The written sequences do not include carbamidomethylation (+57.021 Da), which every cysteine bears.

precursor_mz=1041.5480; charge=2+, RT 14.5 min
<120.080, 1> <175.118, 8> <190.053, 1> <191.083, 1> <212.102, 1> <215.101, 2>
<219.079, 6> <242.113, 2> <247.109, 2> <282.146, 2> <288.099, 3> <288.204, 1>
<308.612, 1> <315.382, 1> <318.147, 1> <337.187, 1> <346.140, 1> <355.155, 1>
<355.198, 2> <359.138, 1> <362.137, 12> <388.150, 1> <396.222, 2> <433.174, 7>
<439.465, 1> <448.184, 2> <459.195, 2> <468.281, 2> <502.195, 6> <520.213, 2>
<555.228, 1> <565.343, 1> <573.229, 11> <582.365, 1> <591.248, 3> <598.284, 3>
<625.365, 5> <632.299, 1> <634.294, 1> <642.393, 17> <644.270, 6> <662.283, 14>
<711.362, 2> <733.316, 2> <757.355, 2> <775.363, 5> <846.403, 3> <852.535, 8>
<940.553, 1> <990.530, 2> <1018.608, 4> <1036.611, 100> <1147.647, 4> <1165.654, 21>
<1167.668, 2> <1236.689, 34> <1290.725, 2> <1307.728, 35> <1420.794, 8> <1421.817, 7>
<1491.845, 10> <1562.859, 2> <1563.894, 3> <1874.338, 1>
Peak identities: [(175.118, "y1"), (288.204, "y2"), (642.393, "y6"), (852.535, "y8"), (1036.611, "y10"), (1165.654, "y11"), (1236.689, "y12"), (1307.728, "y13"), (1420.794, "y14"), (1491.845, "y15"), (215.101, "b2"), (362.137, "b3"), (433.174, "b4"), (520.213, "b5"), (591.248, "b6"), (662.283, "b7"), (775.363, "b8"), (846.403, "b9"), (625.365, "y6-NH3"), (1018.608, "y10-H2O"), (1147.647, "y11-H2O"), (502.195, "b5-H2O"), (573.229, "b6-H2O"), (598.284, "b7-CH4SO"), (644.270, "b7-H2O"), (711.362, "b8-CH4SO"), (757.355, "b8-H2O"), (191.083, "M(+15.99)A-CO internal"), (219.079, "M(+15.99)A internal"), (242.113, "PGS internal"), (247.109, "VM(+15.99) internal"), (282.146, "PSP internal"), (318.147, "VM(+15.99)A internal"), (355.198, "LPGS internal"), (468.281, "PGSLI internal")]
Sequences that fit:
- DVM(+15.99)ASAALAAEPSPLPGSLIR - confident, 99%
Molecular formula: C90H152N24O30S
Calculated mass: 2081.0827 Da
Mass error: -0.6 ppm
Bond coverage: 14 of 20
Neutral mass: 2081.081 Da
Order not fixed by the main ion series: D1-V2, P12-S13, P14-L15, P16-L19

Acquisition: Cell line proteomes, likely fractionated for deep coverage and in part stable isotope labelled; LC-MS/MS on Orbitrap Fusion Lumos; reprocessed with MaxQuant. Digestion protease: trypsin. Acquisition instrument: Orbitrap Fusion Lumos.